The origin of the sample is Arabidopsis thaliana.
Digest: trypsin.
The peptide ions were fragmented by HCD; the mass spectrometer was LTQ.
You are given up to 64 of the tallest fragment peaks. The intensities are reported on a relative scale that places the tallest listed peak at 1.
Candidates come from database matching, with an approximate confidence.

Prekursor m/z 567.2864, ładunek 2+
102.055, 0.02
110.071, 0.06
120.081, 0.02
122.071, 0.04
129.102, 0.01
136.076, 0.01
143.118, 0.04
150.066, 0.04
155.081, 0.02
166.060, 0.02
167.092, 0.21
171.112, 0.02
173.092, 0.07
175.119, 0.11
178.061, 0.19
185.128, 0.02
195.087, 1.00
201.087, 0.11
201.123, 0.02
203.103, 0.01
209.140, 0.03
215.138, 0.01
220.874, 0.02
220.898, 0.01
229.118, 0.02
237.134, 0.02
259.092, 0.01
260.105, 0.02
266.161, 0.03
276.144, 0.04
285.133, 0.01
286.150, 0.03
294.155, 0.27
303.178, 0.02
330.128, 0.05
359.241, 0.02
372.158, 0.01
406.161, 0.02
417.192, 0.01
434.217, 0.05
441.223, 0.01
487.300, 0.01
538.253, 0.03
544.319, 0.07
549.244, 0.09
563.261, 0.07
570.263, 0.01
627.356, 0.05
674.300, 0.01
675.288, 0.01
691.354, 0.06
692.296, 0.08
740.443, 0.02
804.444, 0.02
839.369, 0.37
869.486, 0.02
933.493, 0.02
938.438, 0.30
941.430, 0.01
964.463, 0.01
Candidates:
  AEEIM(+15.99)GQAIR | 0.90
Chemical formula: C46H80N14O17S; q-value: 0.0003; Protein's organism: Arabidopsis thaliana; Neutral mass: 1132.558 Da; Order not shown by the fragments: A1-E2, A8-I9
Ions assigned: Imm-E (102.055); a2 (173.092); y1 (175.119); b2 (201.087); b3 (330.128); y3 (359.241); y4 (487.300); y5 (544.319); y6-CH4SO (627.356); y6 (691.354); y7-CH4SO (740.443); y7 (804.444); y8-CH4SO (869.486); y8 (933.493); b9-H2O (941.430)